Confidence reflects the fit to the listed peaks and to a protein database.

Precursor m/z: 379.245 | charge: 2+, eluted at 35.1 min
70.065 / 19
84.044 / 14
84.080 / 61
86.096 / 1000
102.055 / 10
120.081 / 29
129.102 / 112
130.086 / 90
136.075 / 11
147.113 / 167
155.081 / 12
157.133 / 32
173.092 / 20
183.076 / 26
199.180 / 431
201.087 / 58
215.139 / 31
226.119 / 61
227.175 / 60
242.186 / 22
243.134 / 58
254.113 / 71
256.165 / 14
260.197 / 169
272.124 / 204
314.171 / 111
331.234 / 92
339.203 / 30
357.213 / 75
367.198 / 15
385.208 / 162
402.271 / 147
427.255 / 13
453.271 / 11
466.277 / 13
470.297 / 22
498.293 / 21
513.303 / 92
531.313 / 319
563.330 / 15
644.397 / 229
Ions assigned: 147.11 y1; 260.20 y2; 331.23 y3; 402.27 y4; 531.31 y5; 644.40 y6; 227.18 b2; 427.26 b4; 498.29 b5; 129.10 y1-H2O; 130.09 y1-NH3; 242.19 y2-H2O; 513.30 y5-H2O; 199.18 a2; 470.30 a5; 173.09 internal-EA-CO; 183.08 internal-EA-H2O; 201.09 internal-EA; 215.14 internal-LE-CO; 243.13 internal-LE; 254.11 internal-EAA-H2O; 256.17 internal-AAI; 272.12 internal-EAA; 314.17 internal-LEA; 385.21 internal-LEAA; 84.04 immonium E-H2O; 84.08 immonium K-NH3; 86.10 immonium L/I; 102.06 immonium E
Candidate: LLEAAIK, probability 0.99
Mods: none
Intensity explained: 92%
Protein: Protein PLASTID TRANSCRIPTIONALLY ACTIVE 14 (KIW84_014193, A0A9D5BM73)
Protein positions: 451-457
Species: Pisum sativum
Precursor neutral mass: 756.475 Da

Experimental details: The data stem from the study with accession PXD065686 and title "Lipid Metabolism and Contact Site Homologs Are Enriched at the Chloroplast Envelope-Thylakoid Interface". Organism(s): Lathyrus oleraceus. Experimental condition: material: chloroplast membrane fraction; extract: sucrose gradient membrane fraction, in-gel tryptic digest. Protein cleavage by trypsin. Acquisition instrument: Orbitrap Eclipse.